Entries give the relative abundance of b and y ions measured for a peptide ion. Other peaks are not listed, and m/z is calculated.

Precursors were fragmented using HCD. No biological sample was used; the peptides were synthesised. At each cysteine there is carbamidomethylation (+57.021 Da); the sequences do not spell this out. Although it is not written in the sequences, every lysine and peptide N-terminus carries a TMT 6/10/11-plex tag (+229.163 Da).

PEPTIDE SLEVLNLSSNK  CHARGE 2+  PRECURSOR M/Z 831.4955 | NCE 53
317.20 999 b1
376.28 110 y1
430.29 410 b2
490.32 30 y2
559.33 779 b3
577.35 20 y3
658.40 140 b4
664.38 10 y4
771.48 30 b5
885.52 10 b6

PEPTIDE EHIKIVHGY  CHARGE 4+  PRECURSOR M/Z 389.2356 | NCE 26
182.08 220 y1
239.10 180 y2
248.64 220 b2++
294.66 20 y5++
305.18 50 b3++
322.88 360 b4+++
359.21 340 b1
360.57 370 b5+++
376.16 260 y3
393.59 130 b6+++
439.28 150 b7+++
458.29 100 b8+++
473.29 579 y6++
475.23 60 y4
483.81 370 b4++
496.27 999 b2
529.83 210 y7++
540.35 440 b5++
588.31 120 y5
589.89 559 b6++

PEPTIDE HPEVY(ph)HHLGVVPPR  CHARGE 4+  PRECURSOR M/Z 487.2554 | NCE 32
175.12 200 y1
184.12 70 b1++
272.17 50 y2
297.17 130 b3++
346.70 30 b4++
367.23 999 b1
369.22 529 y3
403.85 250 b7+++
437.77 120 y8++
441.55 50 b8+++
460.55 210 b9+++
468.29 190 y4
493.58 110 b10+++
506.30 60 y9++
527.26 509 y13+++
536.74 110 b6++
567.36 140 y5
593.32 50 b3
605.27 210 b7++
624.38 759 y6
627.81 90 y10++
677.35 180 y11++
690.33 90 b9++
737.47 220 y7
739.86 90 b10++
741.87 110 y12++
874.53 50 y8
935.42 30 b5

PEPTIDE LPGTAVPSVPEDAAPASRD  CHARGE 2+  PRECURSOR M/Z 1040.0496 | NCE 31
343.25 999 b1
440.31 20 b2
497.33 30 b3
545.27 80 y5
598.38 70 b4
616.30 30 y6
656.31 20 y13++
669.41 220 b5
687.34 450 y7
768.48 420 b6
802.37 60 y8
868.93 130 y18++
952.57 30 b8
973.53 50 b18++
1028.46 220 y10
1051.63 100 b9
1127.53 10 y11
1214.56 20 y12
1277.73 20 b11
1311.62 509 y13
1392.76 60 b12
1410.69 60 y14
1481.72 40 y15
1534.83 20 b14
1582.77 10 y16
1736.84 240 y18

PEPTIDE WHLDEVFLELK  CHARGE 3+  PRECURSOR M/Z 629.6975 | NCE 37
277.16 70 b2++
333.70 40 b3++
376.28 320 y1
391.21 539 b4++
416.25 50 b1
455.73 999 b5++
489.36 380 y2
505.27 370 b6++
553.31 200 b2
578.80 60 b7++
618.40 410 y3
666.39 70 b3
731.49 260 y4
781.42 100 b4
878.55 170 y5
910.46 190 b5
977.62 10 y6
1009.53 110 b6
1156.60 40 b7

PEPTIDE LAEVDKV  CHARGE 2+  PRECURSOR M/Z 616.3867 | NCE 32
343.25 509 b1
414.29 220 b2
475.34 999 y2
543.33 340 b3
557.85 300 b6++
590.37 190 y3
642.40 140 b4
689.44 180 y4
757.43 739 b5
818.48 210 y5
889.52 480 y6

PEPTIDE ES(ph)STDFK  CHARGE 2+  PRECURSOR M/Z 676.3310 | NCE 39
359.21 500 b1
376.28 500 y1
523.34 999 y2
638.37 110 y3
739.42 70 y4
826.45 210 y5
829.32 60 b5

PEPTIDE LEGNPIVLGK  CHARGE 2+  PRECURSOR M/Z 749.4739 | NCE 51
343.25 659 b1
376.28 170 y1
433.30 330 y2
472.30 639 b2
529.32 460 b3
546.38 200 y3
643.36 999 b4
645.45 90 y4
740.41 220 b5
758.53 10 y5
853.50 60 b6
855.59 20 y6

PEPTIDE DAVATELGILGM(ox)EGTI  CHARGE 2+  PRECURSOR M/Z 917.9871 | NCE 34
132.10 20 y1
233.15 50 y2
345.20 70 b1
416.23 110 b2
419.21 40 y4
515.30 270 b3
566.25 30 y5
586.34 270 b4
623.27 30 y6
687.39 180 b5
736.35 40 y7
816.43 500 b6
929.51 310 b7
986.54 999 b8
1099.62 490 b9
1212.70 200 b10
1269.73 70 b11
1416.76 10 b12

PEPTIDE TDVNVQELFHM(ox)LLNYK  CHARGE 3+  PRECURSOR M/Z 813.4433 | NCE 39
331.22 100 b1
376.28 659 y1
446.24 450 b2
539.34 569 y2
545.31 270 b3
582.33 170 y7++
653.38 999 y3
655.86 40 y8++
659.36 869 b4
706.87 699 b10++
712.40 30 y9++
758.42 719 b5
766.47 809 y4
780.39 290 b11++
836.93 70 b12++
879.55 669 y5
886.48 340 b6
950.50 40 b14++
1015.53 809 b7
1026.59 100 y6
1128.61 490 b8
1163.64 40 y7
1275.68 440 b9